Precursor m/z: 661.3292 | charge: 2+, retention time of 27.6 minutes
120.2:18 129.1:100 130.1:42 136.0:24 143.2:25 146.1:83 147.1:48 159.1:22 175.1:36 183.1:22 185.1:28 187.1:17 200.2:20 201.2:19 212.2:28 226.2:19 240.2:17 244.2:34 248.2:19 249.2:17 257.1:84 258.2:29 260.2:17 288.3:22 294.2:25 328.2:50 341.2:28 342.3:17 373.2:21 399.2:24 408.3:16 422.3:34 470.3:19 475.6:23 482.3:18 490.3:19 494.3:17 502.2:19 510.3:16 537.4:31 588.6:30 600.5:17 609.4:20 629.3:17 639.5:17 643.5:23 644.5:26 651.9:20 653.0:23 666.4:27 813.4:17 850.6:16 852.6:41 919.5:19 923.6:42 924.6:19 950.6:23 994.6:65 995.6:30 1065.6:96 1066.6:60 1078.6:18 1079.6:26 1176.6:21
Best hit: (cam)-AQAAAWEDKFK (probable)
Molecular formula: C60H88N16O18
Error: -1.8 ppm
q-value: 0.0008
Neutral mass: 1320.644 Da
Assignments: 129.1 = b1, 1065.6 = y9, 257.1 = b2, 994.6 = y8, 1066.6 = y9 iso1, 328.2 = b3, 923.6 = y7, 852.6 = y6, 422.3 = y3, 537.4 = y4, 588.6 = b10(2+) or y10-H2O(2+), 995.6 = y8 iso1, 666.4 = y5, 294.2 = y2, 399.2 = b4, 159.1 = Imm-W, 1176.6 = y10-NH3, 924.6 = y7 iso1, 470.3 = b5, 120.2 = Imm-F, 240.2 = b2-NH3

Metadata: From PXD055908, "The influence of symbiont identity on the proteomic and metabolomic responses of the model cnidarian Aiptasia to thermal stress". Organism(s): Exaiptasia diaphana. Experimental condition: material: host tissue fraction (symbionts removed). The sample was digested using trypsin. Instrument = Orbitrap Fusion Lumos; fragmentation = HCD. Fragments were measured at unit resolution, so match them within 0.5 m/z.